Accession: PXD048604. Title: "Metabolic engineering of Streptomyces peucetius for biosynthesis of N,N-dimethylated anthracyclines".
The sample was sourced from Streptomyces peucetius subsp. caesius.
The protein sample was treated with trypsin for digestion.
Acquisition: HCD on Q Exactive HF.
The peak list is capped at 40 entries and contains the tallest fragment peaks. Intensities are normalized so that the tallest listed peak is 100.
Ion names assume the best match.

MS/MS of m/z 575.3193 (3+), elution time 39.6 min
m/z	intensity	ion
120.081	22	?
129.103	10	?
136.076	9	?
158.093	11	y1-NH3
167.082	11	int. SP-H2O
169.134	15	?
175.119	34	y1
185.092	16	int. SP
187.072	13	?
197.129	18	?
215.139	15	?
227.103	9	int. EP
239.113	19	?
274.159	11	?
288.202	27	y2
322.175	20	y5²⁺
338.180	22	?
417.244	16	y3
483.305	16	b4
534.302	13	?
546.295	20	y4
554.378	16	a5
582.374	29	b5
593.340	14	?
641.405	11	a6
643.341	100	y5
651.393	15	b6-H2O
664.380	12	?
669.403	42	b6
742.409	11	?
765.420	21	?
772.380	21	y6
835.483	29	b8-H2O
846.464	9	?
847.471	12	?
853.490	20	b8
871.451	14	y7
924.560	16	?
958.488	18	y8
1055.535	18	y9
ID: LRVNVSPSVEPEELR
Confidence: 99%
Lower-ranked matches: n/a
Mods: none | Precursor error: +5.6 ppm | Backbone bonds with an ion: 11 of 14 | Measured neutral mass: 1722.936 Da | Order not shown by the fragments: L1-N4